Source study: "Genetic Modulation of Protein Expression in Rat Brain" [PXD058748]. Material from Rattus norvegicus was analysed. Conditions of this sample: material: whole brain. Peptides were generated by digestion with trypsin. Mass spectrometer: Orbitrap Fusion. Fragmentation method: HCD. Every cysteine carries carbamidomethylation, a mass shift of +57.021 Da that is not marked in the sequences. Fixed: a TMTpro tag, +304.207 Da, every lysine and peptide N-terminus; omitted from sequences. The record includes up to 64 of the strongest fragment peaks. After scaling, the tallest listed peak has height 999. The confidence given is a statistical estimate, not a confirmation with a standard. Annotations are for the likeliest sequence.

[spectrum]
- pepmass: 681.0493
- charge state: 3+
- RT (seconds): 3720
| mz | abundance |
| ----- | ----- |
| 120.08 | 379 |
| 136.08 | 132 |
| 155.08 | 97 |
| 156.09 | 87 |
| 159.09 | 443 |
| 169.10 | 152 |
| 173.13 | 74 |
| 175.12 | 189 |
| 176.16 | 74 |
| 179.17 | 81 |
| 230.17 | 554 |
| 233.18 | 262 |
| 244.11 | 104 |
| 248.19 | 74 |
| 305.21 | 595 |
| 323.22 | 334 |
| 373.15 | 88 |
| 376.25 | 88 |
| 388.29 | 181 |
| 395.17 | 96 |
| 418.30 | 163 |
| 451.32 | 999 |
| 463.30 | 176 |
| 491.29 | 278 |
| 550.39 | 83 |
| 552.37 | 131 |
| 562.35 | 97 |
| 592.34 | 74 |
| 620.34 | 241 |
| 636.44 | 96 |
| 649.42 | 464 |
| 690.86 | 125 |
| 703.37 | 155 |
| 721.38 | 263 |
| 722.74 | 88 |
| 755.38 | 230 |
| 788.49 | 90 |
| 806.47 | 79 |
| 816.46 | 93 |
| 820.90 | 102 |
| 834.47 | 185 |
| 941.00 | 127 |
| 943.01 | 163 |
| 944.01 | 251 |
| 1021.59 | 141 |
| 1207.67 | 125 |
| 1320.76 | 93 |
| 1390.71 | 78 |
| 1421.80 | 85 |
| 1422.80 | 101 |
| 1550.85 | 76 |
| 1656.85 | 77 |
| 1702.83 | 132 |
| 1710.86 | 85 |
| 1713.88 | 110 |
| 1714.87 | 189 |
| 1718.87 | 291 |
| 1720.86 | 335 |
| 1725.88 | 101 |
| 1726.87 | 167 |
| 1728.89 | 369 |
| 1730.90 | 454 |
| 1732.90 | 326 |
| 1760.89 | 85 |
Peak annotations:
- y1 +K, 451.32
- y2 +T, 552.37
- y3 +P, 649.42
- y6 +SER, 1021.59
- y7 +W, 1207.67
- y8 +L, 1320.76
- y9 +T, 1421.80
- y10 +E, 1550.85
- b1 +W, 491.29
- b2 +E, 620.34
- b3 +T, 721.38
- b4 +L, 834.47
- y4-NH3, 788.49
- b3-H2O, 703.37
- b4-H2O, 816.46
- a1, 463.30
- a2, 592.34
- a4, 806.47
- Imm-W, 159.09
- tag ion, 305.21
- y9 M+1, 1422.80
Call: WETLWSERPTK
ID confidence: 0.99
Mods: only the fixed ones | Molecular formula: C82[13C]14H147N19[15N]4O25 | Share of listed intensity explained: 40% | Cleavages seen: 8 of 10 | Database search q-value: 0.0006 | Observed mass: 2040.126 Da